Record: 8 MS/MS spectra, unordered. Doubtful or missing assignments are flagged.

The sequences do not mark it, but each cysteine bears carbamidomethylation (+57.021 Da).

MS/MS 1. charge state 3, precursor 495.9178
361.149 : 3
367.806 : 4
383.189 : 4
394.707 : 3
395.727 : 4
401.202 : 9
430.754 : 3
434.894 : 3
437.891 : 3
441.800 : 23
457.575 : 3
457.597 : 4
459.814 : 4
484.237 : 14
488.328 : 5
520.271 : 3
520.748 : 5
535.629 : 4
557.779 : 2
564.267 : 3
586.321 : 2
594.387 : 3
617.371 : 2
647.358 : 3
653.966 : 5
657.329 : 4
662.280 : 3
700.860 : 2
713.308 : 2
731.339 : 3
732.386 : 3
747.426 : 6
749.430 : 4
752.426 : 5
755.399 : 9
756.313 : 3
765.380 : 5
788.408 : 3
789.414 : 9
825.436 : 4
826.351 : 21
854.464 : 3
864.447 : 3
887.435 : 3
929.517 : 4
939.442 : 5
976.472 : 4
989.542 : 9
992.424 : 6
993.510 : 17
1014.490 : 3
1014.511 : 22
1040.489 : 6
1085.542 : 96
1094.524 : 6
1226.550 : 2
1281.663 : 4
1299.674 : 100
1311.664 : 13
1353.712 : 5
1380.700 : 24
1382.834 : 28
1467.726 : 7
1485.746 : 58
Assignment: DAK(+86.04)ACVVHGSDLK
Estimated confidence: strong
Modified residues: hydroxyisobutyrylation on K3
Elemental formula: C62H104N18O22S
Bond coverage: 8 of 12
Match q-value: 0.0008
Observed mass: 1484.732 Da
Order not fixed by the main ion series: V7-H8, G9-D11, L12-K13
Explained peaks: {"b3-H2O": 383.189, "b3": 401.202, "y12^3+": 457.575, "b8^2+": 484.237, "b6": 731.339, "y7": 755.399, "y8": 854.464, "y9": 1014.511, "y10": 1085.542, "b11": 1226.550, "y11-H2O": 1281.663, "y11": 1299.674, "prec": 1485.746}

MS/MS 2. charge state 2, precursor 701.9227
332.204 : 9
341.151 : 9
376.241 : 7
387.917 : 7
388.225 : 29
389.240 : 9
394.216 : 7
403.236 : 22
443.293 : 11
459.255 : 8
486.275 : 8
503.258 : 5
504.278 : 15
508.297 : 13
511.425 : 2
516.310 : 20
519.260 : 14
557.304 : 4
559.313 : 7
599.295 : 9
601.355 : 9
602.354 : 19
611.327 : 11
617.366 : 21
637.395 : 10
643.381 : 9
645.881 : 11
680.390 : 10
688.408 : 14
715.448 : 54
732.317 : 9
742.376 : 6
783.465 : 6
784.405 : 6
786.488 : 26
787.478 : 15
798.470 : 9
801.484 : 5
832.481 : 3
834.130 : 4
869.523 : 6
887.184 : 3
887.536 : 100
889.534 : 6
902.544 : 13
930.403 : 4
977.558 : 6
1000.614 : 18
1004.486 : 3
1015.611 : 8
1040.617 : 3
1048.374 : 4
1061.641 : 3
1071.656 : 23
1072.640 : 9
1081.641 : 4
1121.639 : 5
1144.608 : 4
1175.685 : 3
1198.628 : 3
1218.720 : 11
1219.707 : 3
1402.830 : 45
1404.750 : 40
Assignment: IAFAITAIK(+86.04)GVGR
Estimated confidence: strong
Modified residues: hydroxyisobutyrylation on K9
Elemental formula: C65H111N17O17
Bond coverage: 9 of 12
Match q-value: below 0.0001
Observed mass: 1401.831 Da
Order not fixed by the main ion series: I1-A2, V11-R13
Explained peaks: {"y4": 388.225, "b4": 403.236, "b5": 516.310, "y11-NH3^2+": 601.355, "y5": 602.354, "b6": 617.366, "b7": 688.408, "y6": 715.448, "b8-H2O": 783.465, "y7": 786.488, "b8": 801.484, "y8-H2O": 869.523, "y8": 887.536, "y9": 1000.614, "b9": 1015.611, "y10": 1071.656, "b10": 1072.640, "y11": 1218.720}

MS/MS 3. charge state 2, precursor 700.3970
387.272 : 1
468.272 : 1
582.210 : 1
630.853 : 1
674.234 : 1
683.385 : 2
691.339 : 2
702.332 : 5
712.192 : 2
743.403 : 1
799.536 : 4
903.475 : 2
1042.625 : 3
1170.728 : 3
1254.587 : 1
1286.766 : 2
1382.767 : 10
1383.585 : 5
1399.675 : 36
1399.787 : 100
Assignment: DNKDQVVK(+86.04)VLR
Estimated confidence: weak
Observed mass: 1398.779 Da
Explained peaks: {"y3": 387.272, "y6": 799.536, "y8": 1042.625, "y9": 1170.728, "prec": 1399.787}

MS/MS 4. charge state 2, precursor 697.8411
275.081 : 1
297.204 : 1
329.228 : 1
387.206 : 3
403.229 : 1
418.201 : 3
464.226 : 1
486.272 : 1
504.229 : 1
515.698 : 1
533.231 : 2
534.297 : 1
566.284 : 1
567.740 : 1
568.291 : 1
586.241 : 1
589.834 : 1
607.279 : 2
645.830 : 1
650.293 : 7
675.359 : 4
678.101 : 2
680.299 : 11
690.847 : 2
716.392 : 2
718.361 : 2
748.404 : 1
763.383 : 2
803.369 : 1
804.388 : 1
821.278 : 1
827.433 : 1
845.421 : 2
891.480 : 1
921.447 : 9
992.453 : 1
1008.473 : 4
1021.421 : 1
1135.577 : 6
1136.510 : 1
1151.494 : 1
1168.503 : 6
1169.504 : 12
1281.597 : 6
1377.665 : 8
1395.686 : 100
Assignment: IICNK(+86.04)FDNER
Estimated confidence: strong
Modified residues: hydroxyisobutyrylation on K5
Elemental formula: C59H95N17O20S
Bond coverage: 6 of 9
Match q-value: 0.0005
Observed mass: 1393.668 Da
Order not fixed by the main ion series: N4-K5, N8-R10
Explained peaks: {"b3": 387.206, "y3": 418.201, "y4": 533.231, "y5": 680.299, "b6-NH3": 845.421, "y7": 1008.473, "y8": 1168.503, "y9": 1281.597}

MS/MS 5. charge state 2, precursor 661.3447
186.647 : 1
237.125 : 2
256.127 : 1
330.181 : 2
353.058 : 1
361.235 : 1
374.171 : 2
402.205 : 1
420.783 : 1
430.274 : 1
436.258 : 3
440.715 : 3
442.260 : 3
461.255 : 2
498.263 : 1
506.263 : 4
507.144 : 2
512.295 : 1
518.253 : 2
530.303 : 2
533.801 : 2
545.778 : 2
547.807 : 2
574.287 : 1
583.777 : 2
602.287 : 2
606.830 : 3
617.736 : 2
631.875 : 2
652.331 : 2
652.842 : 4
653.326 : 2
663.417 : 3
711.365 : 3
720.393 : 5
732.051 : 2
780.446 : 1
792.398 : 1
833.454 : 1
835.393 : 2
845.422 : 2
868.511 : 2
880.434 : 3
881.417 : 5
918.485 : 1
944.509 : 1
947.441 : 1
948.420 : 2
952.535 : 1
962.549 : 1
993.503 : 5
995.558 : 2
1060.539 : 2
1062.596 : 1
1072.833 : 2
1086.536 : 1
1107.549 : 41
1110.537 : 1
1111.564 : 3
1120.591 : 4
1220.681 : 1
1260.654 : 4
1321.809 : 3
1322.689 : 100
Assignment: TLNLCKMIDK(+86.04)
Estimated confidence: weak
Other contenders: TLNLCK(+86.04)MIDK, weak
Observed mass: 1320.675 Da
Explained peaks under the best match: {"y6^2+": 440.715, "b4": 442.260, "y3": 461.255, "y8-NH3^2+": 545.778, "y4-H2O": 574.287, "b5": 602.287, "prec-H2O^2+": 652.331, "prec-NH3^2+": 652.842, "y5": 720.393, "y6": 880.434, "y7": 993.503, "y8": 1107.549}

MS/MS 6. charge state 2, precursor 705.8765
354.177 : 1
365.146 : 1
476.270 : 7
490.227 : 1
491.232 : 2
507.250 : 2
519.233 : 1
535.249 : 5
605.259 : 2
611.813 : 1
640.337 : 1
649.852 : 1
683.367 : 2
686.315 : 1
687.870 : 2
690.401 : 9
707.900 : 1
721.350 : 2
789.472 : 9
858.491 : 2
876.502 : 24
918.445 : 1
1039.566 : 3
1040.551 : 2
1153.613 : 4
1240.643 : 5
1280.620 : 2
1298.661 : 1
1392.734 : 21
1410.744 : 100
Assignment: IGSNYSVK(+86.04)TVEK
Estimated confidence: strong
Modified residues: hydroxyisobutyrylation on K8
Elemental formula: C62H103N15O22
Bond coverage: 7 of 11
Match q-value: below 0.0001
Observed mass: 1409.738 Da
Order not fixed by the main ion series: I1-G2, T9-K12
Explained peaks: {"b4-H2O": 354.177, "int(SNY)": 365.146, "y4": 476.270, "b5": 535.249, "b6-NH3": 605.259, "y10-H2O^2+": 611.813, "y5": 690.401, "b7": 721.350, "y6": 789.472, "y7-H2O": 858.491, "y7": 876.502, "b8-NH3": 918.445, "y8": 1039.566, "y9": 1153.613, "y10": 1240.643, "prec": 1410.744}

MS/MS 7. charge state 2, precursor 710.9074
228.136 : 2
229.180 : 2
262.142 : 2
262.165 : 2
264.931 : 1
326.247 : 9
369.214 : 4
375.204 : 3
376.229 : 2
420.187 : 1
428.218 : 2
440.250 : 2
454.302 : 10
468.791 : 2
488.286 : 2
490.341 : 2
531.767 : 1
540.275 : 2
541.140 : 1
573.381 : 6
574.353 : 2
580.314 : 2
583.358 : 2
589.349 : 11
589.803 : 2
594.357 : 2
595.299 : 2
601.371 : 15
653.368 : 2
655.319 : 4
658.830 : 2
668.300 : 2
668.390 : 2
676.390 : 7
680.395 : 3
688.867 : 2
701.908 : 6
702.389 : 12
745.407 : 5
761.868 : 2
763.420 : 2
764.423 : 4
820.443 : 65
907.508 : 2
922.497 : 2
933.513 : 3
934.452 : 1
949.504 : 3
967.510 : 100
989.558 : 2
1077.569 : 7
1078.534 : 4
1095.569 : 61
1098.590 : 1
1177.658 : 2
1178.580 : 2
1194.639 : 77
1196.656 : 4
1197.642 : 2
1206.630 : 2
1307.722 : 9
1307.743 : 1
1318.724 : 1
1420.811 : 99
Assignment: LIVQFGSSK(+86.04)IDK
Estimated confidence: strong
Modified residues: hydroxyisobutyrylation on K9
Elemental formula: C65H109N15O20
Bond coverage: 8 of 11
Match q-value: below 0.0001
Observed mass: 1419.800 Da
Order not fixed by the main ion series: S8-I10, D11-K12
Explained peaks: {"int(VQ)": 228.136, "y2": 262.142, "b3": 326.247, "int(VQF)": 375.204, "int(QFGS)": 420.187, "b4": 454.302, "int(IVQF)": 488.286, "b5-H2O": 583.358, "b5": 601.371, "y5": 676.390, "prec-H2O^2+": 701.908, "prec-NH3^2+": 702.389, "y6-H2O": 745.407, "y6": 763.420, "y7": 820.443, "y8-H2O": 949.504, "y8": 967.510, "y9-NH3": 1078.534, "y9": 1095.569, "y10": 1194.639, "y11": 1307.722, "prec": 1420.811}

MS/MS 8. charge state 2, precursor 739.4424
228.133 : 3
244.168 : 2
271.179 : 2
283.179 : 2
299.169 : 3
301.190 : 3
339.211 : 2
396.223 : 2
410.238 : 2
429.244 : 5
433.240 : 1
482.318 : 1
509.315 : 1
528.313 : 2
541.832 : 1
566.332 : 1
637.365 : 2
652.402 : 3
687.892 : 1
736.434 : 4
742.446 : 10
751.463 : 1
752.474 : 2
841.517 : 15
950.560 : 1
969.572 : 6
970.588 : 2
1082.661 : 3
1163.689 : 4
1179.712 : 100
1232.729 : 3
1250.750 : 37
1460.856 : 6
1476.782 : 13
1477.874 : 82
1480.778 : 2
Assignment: AGVAPLQVK(+86.04)VQGPK
Estimated confidence: strong
Modified residues: hydroxyisobutyrylation on K9
Elemental formula: C67H116N18O19
Bond coverage: 10 of 13
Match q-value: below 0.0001
Observed mass: 1476.870 Da
Order not fixed by the main ion series: A1-V3, P13-K14
Explained peaks: {"b3": 228.133, "y2": 244.168, "b4": 299.169, "y3": 301.190, "b5": 396.223, "int(APLQ)": 410.238, "y4": 429.244, "b6": 509.315, "y5": 528.313, "y9^2+": 541.832, "b7": 637.365, "int(PLQVK(+86.04))": 652.402, "b8": 736.434, "y6": 742.446, "y7": 841.517, "b9": 950.560, "y8": 969.572, "y9": 1082.661, "y10": 1179.712, "y11": 1250.750, "prec": 1477.874}

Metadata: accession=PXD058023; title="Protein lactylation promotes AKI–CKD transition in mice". Sample origin: Mus musculus. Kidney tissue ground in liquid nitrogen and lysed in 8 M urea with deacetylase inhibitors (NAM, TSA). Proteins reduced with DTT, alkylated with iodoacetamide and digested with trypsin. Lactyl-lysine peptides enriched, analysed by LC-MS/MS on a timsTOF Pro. Protease for the digest: trypsin. Spectra from timsTOF Pro. Fragment peaks have been charge-reduced to 1+ wherever their charge could be determined.